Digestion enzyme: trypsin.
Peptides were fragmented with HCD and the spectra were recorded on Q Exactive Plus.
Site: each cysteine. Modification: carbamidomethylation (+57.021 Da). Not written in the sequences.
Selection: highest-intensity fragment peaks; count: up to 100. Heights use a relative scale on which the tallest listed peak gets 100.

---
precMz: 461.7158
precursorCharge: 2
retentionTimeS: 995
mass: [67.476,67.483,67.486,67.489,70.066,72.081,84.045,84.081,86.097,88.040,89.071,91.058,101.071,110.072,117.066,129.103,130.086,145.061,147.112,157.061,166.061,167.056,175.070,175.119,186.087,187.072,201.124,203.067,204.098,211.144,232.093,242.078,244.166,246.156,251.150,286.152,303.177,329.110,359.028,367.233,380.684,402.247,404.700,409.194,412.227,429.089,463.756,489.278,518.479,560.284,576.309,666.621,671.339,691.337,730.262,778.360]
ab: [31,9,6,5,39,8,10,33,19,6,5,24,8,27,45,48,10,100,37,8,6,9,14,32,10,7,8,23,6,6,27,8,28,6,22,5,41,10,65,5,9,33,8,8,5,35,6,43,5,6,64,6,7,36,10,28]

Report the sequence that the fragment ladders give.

With m/z 461.7158 and charge 2+, the precursor has a neutral mass of 921.417 Da.

Here is the y series, read from the C-terminus and starting from water plus a proton (19.018):
y1 175.119: +156.101 = R
y2 246.156: +71.037 = A
y3 303.177: +57.021 = G
y4 402.247: +99.070 = V
y5 489.278: +87.031 = S
y6 576.309: +87.031 = S
y7 691.337: +115.028 = D
Whole peptide (MH+) minus the last y ion: 231.09 = maybe A + C(+57.02); order not shown

b series | from N-terminus | start H+ (1.007):
b2 145.061: +144.054 = maybe G + S; order not shown
b3 232.093: +87.032 = S

From these steps alone: <gap 144.054>SDSSVGAR.

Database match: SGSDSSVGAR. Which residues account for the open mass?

- SG: calculated 144.053, observed 144.054
Whole peptide: calculated 921.415 Da, measured 921.417.

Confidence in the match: firm
Fragment annotation: 145.061 b2, 576.309 y6, 117.066 a2, 489.278 y5, 303.177 y3, 691.337 y7, 402.247 y4, 175.119 y1, 232.093 b3, 203.067 SD internal, 175.070 SS internal, 329.110 b4-H2O, 380.684 y8-H2O^2, 157.061 SS-H2O internal, 409.194 y9-H2O^2, 72.081 V immonium, 88.040 D immonium, 204.098 a3, 246.156 y2, 286.152 y3-NH3